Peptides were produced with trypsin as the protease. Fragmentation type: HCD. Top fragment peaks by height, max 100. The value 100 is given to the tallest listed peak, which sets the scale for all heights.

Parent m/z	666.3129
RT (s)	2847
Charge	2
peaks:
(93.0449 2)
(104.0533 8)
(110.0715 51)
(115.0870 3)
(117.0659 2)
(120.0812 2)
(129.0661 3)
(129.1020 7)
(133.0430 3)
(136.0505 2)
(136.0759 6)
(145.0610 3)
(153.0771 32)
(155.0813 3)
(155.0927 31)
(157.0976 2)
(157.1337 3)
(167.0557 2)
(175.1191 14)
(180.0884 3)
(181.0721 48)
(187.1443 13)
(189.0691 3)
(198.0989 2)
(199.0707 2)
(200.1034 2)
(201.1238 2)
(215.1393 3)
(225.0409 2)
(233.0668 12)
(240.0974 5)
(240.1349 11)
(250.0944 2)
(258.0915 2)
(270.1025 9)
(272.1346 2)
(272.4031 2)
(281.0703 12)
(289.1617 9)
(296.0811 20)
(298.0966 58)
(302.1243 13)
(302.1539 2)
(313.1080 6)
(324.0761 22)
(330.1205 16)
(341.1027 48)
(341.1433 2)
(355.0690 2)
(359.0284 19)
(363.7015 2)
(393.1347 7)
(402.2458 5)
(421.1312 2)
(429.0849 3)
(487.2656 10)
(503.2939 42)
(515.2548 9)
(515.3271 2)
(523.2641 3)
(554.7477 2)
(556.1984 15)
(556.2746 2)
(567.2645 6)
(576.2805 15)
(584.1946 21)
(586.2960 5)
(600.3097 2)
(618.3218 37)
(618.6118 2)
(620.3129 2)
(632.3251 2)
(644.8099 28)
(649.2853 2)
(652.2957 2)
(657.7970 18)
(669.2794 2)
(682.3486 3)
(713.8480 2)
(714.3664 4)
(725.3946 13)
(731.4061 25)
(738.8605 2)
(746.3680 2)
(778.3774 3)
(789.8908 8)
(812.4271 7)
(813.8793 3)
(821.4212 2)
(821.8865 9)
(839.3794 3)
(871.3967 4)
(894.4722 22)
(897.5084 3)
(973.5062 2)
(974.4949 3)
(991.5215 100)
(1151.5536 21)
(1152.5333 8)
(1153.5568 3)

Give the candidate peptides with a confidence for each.
[Carbamyl]-HC[Carbamidomethyl]PYLDTINR, 99%

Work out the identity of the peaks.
{"175.12": "y1", "289.16": "y2", "402.25": "y3", "503.29": "y4", "618.32": "y5", "731.41": "y6", "894.47": "y7", "991.52": "y8", "1151.55": "y9", "576.28": "y9++", "181.07": "b1", "341.10": "b2", "272.13": "y2-NH3", "600.31": "y5-H2O", "973.51": "y8-H2O", "974.49": "y8-NH3", "153.08": "a1", "313.11": "a2", "657.80": "precursor-NH3++", "187.14": "int(TI-CO)", "215.14": "int(TI)", "258.09": "int(C[Carbamidomethyl]P)", "110.07": "imm. H", "133.04": "imm. C(cam)", "136.08": "imm. Y"}